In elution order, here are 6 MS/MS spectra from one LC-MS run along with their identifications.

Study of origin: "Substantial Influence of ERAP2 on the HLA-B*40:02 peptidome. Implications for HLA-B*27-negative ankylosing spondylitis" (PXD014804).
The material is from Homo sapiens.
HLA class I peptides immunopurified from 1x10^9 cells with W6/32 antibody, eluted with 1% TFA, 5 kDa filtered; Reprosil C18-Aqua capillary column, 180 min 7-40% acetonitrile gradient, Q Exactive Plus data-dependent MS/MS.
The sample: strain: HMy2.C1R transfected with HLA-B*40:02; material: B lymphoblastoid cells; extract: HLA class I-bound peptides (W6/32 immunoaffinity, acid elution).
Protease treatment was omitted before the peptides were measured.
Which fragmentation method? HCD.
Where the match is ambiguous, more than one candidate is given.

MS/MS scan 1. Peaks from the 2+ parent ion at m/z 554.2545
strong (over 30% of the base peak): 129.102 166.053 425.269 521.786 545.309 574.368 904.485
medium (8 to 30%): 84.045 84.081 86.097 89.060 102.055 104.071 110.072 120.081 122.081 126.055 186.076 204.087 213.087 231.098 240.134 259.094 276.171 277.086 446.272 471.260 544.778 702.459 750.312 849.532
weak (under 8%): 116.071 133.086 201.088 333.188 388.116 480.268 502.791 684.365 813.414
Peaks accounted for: 84.05 is immonium E-H2O, 84.08 is immonium K-NH3, 102.06 is immonium E, 166.05 is y1, 231.10 is y2-CH4SO, 240.13 is b2-H2O, 277.09 is y2-H2O, 471.26 is b4, 684.37 is b6, 813.41 is b7
Match: KENVNVEEM[Oxidation] (90%)
Bond coverage: 4 of 8 | Taxon: Homo sapiens
Probably mixed in: EEFKKIRSA (2+, m/z 554.31): 259.09 is b2, 333.19 is y3, 446.27 is y4, 574.37 is y5, 702.46 is y6, 849.53 is y7

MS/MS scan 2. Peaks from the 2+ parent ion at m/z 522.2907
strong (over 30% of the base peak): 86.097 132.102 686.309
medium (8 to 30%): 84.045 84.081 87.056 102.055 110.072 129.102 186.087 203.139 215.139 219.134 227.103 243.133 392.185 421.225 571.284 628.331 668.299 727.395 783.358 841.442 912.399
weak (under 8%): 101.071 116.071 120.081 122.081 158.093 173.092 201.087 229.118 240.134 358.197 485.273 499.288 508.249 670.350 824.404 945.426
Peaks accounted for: 84.05 is immonium E-H2O, 84.08 is immonium K-NH3, 86.10 is immonium L/I, 87.06 is immonium N, 102.06 is immonium E, 132.10 is y1, 158.09 is int(NA-CO), 173.09 is int(AE-CO), 186.09 is int(NA), 201.09 is int(AE), 203.14 is y2, 215.14 is a2, 229.12 is int(EV), 243.13 is b2, 421.23 is b8²⁺, 499.29 is b5, 628.33 is b6, 727.40 is b7, 841.44 is b8
Match: LEKGAEVNAL (99%)
Bond coverage: 6 of 9 | Taxon: Homo sapiens

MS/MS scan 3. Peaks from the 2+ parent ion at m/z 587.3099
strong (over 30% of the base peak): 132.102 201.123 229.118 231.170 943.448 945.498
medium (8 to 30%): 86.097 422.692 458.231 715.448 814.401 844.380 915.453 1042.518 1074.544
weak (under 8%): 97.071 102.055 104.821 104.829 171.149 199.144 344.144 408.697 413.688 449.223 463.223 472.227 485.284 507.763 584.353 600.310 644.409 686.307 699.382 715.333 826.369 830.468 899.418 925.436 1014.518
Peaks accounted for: 86.10 is immonium L/I, 102.06 is immonium E, 132.10 is y1, 171.15 is int(VV-CO), 199.14 is int(VV), 201.12 is a2, 229.12 is b2, 231.17 is y2, 344.14 is b3, 413.69 is b8-H2O²⁺, 422.69 is b8²⁺, 463.22 is b9-H2O²⁺, 472.23 is b9²⁺, 644.41 is y6, 686.31 is b6, 715.45 is y7, 826.37 is b8-H2O, 830.47 is y8, 844.38 is b8, 915.45 is a9, 925.44 is b9-H2O, 943.45 is b9, 945.50 is y9, 1014.52 is a10, 1042.52 is b10, 1074.54 is y10
Match: VEDDARGTVVL (99%)
Bond coverage: 9 of 10 | Taxon: Homo sapiens

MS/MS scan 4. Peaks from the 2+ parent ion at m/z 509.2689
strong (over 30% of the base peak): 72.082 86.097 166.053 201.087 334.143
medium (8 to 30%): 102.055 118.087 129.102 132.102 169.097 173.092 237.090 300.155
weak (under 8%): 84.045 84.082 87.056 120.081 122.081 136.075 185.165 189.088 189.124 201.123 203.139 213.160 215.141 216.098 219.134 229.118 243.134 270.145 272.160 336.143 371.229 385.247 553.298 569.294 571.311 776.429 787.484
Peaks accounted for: 72.08 is immonium V, 84.05 is immonium E-H2O, 86.10 is immonium L/I, 102.06 is immonium E, 166.05 is y1, 169.10 is int(PA), 173.09 is a2, 185.17 is int(VL-CO), 201.09 is b2, 201.12 is int(EV-CO), 213.16 is int(VL), 215.14 is int(LT), 229.12 is int(EV), 237.09 is y2, 270.15 is y3-CH4SO, 272.16 is a3, 300.16 is b3, 334.14 is y3, 371.23 is int(VLTG), 385.25 is int(LTGI), 553.30 is b6-H2O, 571.31 is b6
Match: AEVLTGIPAM[Oxidation] (99%)
Bond coverage: 6 of 9 | Taxon: Homo sapiens

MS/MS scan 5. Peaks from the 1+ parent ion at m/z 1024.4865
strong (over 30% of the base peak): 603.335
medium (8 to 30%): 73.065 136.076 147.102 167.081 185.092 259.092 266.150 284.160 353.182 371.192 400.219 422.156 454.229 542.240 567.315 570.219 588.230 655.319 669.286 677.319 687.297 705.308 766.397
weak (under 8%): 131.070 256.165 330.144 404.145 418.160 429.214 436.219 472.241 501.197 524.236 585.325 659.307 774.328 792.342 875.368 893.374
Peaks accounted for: 136.08 is immonium Y, 167.08 is int(PS-H2O), 185.09 is int(PS), 259.09 is b2, 266.15 is int(PSV-H2O), 284.16 is int(PSV), 371.19 is int(PSVS), 422.16 is b3, 472.24 is int(PSVST), 501.20 is b4-H2O, 585.33 is y6-H2O, 588.23 is b5-H2O, 603.34 is y6, 677.32 is a6, 687.30 is b6-H2O, 705.31 is b6, 766.40 is y7, 774.33 is b7-H2O, 792.34 is b7
Match: EEYPSVSTL (99%)
Bond coverage: 4 of 8 | Taxon: Homo sapiens

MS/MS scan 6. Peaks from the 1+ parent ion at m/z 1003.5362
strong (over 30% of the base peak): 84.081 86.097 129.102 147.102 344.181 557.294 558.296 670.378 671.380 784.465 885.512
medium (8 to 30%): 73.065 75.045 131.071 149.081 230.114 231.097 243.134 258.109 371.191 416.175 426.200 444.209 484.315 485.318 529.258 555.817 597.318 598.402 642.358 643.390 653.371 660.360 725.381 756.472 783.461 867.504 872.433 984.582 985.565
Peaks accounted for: 86.10 is immonium L/I, 231.10 is b2, 243.13 is y2-H2O, 344.18 is b3, 371.19 is y3-H2O, 529.26 is y5-H2O, 597.32 is b6-H2O, 642.36 is y6-H2O, 660.36 is y6, 725.38 is b7-H2O, 872.43 is b8
Match: TEILGTQEI (90%)
Bond coverage: 3 of 8 | Taxon: Homo sapiens